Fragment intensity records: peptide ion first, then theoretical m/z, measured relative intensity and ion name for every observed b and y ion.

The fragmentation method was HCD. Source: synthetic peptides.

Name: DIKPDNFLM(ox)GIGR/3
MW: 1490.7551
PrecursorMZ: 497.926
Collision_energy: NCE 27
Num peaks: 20
175.119 20 y1
229.118 50 b2
232.140 80 y2
275.144 90 y5^2
331.686 110 y6^2
342.172 20 b6^2
345.224 40 y3
357.213 10 b3
402.246 589 y4
405.221 30 y7^2
415.706 50 b7^2
472.248 30 b8^2
549.281 999 y5
568.282 50 y10^2
569.293 30 b5
632.329 140 y11^2
662.365 180 y6
683.336 350 b6
830.404 400 b7
943.488 50 b8

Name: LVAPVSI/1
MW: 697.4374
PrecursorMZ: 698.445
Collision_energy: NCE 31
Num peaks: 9
213.160 200 b2
219.134 180 y2
284.197 100 b3
318.202 60 y3
381.250 110 b4
415.255 999 y4
480.318 40 b5
486.292 340 y5
567.350 30 b6

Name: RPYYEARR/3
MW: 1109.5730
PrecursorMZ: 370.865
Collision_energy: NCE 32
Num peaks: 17
175.119 549 y1
201.632 999 y3^2
254.161 180 b2
266.154 30 y4^2
347.685 80 y5^2
402.257 50 y3
417.224 390 b3
429.217 200 y6^2
468.738 50 b7^2
477.743 779 y7^2
531.300 60 y4
580.288 130 b4
694.363 60 y5
709.330 160 b5
780.367 70 b6
857.426 60 y6
954.479 50 y7

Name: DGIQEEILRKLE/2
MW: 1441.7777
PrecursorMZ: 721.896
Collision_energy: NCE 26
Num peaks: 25
148.060 30 y1
173.056 20 b2
261.145 130 y2
286.140 240 b3
389.239 150 y3
414.198 110 b4
515.301 10 y8^2
527.780 40 b9^2
543.241 110 b5
545.341 180 y4
579.330 410 y9^2
591.828 140 b10^2
635.872 130 y10^2
648.370 999 b11^2
658.425 200 y5
664.383 889 y11^2
672.284 100 b6
771.509 150 y6
785.368 70 b7
898.452 30 b8
900.551 180 y7
1029.594 240 y8
1054.553 90 b9
1157.652 140 y9
1182.648 70 b10

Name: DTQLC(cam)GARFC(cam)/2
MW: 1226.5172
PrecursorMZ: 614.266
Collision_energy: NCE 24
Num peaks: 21
179.048 180 y1
217.082 130 b2
326.117 230 y2
345.140 500 b3
385.657 70 y6^2
442.199 30 y7^2
451.711 30 b8^2
458.225 280 b4
482.218 250 y3
506.229 220 y8^2
553.255 90 y4
556.752 30 y9^2
610.277 649 y5
618.255 70 b5
675.277 20 b6
746.314 30 b7
770.307 999 y6
883.391 500 y7
902.415 140 b8
1011.450 80 y8
1049.483 60 b9

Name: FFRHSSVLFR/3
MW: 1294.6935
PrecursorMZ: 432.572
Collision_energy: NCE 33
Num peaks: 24
175.119 500 y1
218.139 30 y3^2
267.674 10 y4^2
294.656 230 b4^2
311.190 20 y5^2
322.187 440 y2
338.172 190 b5^2
381.688 150 b6^2
423.235 90 y7^2
431.222 60 b7^2
435.271 999 y3
451.245 290 b3
487.764 20 b8^2
501.286 280 y8^2
534.340 470 y4
574.820 909 y9^2
588.304 230 b4
621.372 410 y5
675.336 30 b5
708.404 240 y6
762.368 90 b6
845.463 90 y7
861.437 40 b7
974.521 20 b8

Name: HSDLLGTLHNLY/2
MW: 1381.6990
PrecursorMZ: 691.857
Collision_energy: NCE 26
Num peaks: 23
182.081 10 y1
225.098 170 b2
295.165 30 y2
340.125 80 b3
409.208 40 y3
453.209 100 b4
487.756 250 b9^2
544.778 999 b10^2
546.267 150 y4
566.293 150 b5
601.320 979 b11^2
623.315 30 b6
659.351 40 y5
724.362 60 b7
760.399 20 y6
817.420 130 y7
837.446 150 b8
930.504 60 y8
974.505 110 b9
1043.588 40 y9
1088.548 20 b10
1158.615 90 y10
1245.647 110 y11